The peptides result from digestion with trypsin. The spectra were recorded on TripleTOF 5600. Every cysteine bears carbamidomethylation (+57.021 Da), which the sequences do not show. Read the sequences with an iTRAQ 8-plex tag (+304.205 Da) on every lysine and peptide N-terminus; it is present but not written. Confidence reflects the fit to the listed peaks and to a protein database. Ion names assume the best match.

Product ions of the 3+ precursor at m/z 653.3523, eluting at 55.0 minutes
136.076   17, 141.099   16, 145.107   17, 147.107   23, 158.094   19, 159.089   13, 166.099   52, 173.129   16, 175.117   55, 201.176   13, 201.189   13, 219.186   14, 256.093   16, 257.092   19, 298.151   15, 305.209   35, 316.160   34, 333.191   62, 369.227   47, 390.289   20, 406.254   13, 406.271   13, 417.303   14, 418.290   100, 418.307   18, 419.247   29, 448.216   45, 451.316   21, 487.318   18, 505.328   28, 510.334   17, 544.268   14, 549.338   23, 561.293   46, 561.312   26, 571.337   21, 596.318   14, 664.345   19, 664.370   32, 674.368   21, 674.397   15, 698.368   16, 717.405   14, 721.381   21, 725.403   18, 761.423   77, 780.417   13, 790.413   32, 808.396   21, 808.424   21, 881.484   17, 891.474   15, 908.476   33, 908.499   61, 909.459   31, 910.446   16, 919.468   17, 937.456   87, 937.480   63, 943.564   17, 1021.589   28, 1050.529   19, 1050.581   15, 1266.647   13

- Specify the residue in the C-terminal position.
  It is arginine (R).

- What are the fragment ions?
  175.117: y1
333.191: y3
448.216: y4
561.293: y5
761.423: y7
908.476: y8
418.290: b1
549.338: b2
664.370: b3
721.381: b4
808.424: b5
937.456: b6
1050.529: b7
158.094: y1-NH3
316.160: y3-NH3
544.268: y5-NH3
891.474: y8-NH3
790.413: b5-H2O
1266.647: b9-H2O
780.417: a5
909.459: a6
305.209: intact tag

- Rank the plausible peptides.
  LMDGSEIFSLLDSAR
Probability correct: 0.90

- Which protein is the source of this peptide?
  FERM domain-containing protein (EPB41L3, A0ABI7W948), residues 1134 to 1148.

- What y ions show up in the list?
  y1, y3, y4, y5, y7 and y8.

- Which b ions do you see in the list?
  b1, b2, b3, b4, b5, b6 and b7.

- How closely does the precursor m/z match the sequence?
  Taking 653.3451 as the calculated m/z, the error equals +11.1 ppm.